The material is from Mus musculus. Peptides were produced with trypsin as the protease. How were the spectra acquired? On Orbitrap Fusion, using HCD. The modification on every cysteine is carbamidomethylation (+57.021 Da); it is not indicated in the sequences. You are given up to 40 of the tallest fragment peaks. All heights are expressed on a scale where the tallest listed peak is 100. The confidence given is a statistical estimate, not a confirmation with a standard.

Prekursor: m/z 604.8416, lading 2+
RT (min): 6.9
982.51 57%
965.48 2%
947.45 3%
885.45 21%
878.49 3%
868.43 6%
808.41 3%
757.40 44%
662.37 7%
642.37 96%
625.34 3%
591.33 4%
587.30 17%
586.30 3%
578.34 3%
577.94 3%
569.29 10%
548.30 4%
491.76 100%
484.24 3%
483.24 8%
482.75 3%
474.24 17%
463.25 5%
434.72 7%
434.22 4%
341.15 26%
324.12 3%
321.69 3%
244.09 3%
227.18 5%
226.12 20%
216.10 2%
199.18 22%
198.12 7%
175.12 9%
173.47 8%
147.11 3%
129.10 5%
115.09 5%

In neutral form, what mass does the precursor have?
1207.669 Da [(m/z − 1.00728) × 2].

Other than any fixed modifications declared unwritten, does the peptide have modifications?
Yes. On the peptide: a diglycine remnant of ubiquitin on K8.

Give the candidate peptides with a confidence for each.
1) LLPQDPQK(gg)R | secure

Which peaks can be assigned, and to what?
y1 at 175.12 | int. PQ-CO at 198.12 | a2 at 199.18 | int. QD-CO at 216.10 | int. PQ at 226.12 | b2 at 227.18 | int. QD at 244.09 | y4++ at 321.69 | int. PQD at 341.15 | y6-H2O++ at 434.22 | y6-NH3++ at 434.72 | y7-H2O++ at 482.75 | y7-NH3++ at 483.24 | y7++ at 491.76 | y8++ at 548.30 | y4-NH3 at 625.34 | y4 at 642.37 | y5 at 757.40 | y6-NH3 at 868.43 | y6 at 885.45 | y7-NH3 at 965.48 | y7 at 982.51

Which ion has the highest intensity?
Ion: y7++. m/z: 491.76. Corresponds to the last 7 residues (PQDPQKR), charge 2+.